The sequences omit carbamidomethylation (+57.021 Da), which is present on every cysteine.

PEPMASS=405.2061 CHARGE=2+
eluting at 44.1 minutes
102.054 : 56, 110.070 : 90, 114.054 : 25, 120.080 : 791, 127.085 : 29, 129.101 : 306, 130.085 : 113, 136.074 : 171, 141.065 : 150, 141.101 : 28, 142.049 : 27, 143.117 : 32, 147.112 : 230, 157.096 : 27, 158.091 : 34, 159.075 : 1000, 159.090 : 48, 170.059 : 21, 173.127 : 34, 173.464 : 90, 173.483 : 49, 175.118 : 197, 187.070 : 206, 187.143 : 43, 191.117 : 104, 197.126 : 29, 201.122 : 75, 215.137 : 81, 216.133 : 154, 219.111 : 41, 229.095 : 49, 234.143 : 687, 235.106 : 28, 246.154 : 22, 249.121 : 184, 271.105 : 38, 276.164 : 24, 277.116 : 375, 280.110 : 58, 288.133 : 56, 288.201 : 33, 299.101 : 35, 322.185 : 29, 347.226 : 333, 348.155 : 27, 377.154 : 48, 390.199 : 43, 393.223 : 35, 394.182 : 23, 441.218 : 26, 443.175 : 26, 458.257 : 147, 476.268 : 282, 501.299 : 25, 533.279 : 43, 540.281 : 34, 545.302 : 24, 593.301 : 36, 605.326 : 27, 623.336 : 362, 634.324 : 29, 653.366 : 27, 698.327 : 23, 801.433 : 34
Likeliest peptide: DAFEISK
Chance of being right: 0.99
Modified residues: none; Molecular formula: C36H56N8O13; Precursor error: +1.2 ppm; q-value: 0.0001; Neutral mass: 808.398 Da; Residues whose order the peaks leave open: D1-A2
Fragment ions:
y1	147.112
y2	234.143
y3	347.226
y4	476.268
y5	623.336
b2	187.070
y1-18	129.101
y1-17	130.085
y2-18	216.133
y4-18	458.257
y5-18	605.326
a2	159.075
IS-28 internal	173.127
AF-28 internal	191.117
IS internal	201.122
AF internal	219.111
FE-28 internal	249.121
FE internal	277.116
AFE internal	348.155
FEI internal	390.199
imm. E	102.054
imm. F	120.080

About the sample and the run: This one is from Labeo rohita. Sample details: material: intestine tissue; treatment: vehicle (PBS injection); time: 48 hours post infection. Digestion was done with trypsin. Precursors were fragmented using HCD; instrument: Orbitrap Fusion.